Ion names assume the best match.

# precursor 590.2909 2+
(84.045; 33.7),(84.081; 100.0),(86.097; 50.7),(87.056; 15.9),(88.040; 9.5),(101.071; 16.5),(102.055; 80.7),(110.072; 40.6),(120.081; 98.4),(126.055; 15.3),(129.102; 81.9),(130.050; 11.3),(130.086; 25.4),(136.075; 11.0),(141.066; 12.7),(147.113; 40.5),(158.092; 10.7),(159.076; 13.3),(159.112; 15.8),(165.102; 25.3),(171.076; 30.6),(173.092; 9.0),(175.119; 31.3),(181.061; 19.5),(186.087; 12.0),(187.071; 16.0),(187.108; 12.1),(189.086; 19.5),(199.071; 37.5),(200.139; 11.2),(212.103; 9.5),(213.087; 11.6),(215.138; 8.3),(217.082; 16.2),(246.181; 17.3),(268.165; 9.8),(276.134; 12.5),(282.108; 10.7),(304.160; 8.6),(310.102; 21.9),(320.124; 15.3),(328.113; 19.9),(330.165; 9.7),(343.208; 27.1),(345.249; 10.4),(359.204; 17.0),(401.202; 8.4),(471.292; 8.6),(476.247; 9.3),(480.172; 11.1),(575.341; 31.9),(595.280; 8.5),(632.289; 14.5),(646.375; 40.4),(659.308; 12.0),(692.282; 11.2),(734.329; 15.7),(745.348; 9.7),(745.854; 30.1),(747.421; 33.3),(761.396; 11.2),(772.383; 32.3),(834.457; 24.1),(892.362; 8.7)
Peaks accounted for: 147.113 is y1 +K, 246.181 is y2 +V, 345.249 is y3 +V, 575.341 is y5 +TE, 646.375 is y6 +A, 747.421 is y7 +T, 834.457 is y8 +S, 217.082 is b2 +ES, 129.102 is y1-H2O, 130.086 is y1-NH3, 199.071 is b2-H2O, 328.113 is b3-H2O, 102.055 is a1, 189.086 is a2, 330.165 is internal TEV, 401.202 is internal ATEV, 84.045 is imm E-H2O, 84.081 is imm K-NH3
Suggested sequence: ESESTATEVVK, 99%
PTMs: none; Precursor error: +0.5 ppm; Matched intensity: 43%; Protein match: ATPase family AAA domain containing 3A (ATAD3A, A0A671VQ31); Residues: 898-908; Taxon: Sparus aurata; Observed mass: 1178.567 Da; Order not shown by the fragments: E1-S2, T7-E8

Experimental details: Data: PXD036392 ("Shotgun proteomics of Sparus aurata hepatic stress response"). Sample from Sparus aurata. Sample details: material: liver; trial: overcrowding; time: 54 days. Enzymatic digestion was performed using trypsin. MS/MS acquired on Q Exactive.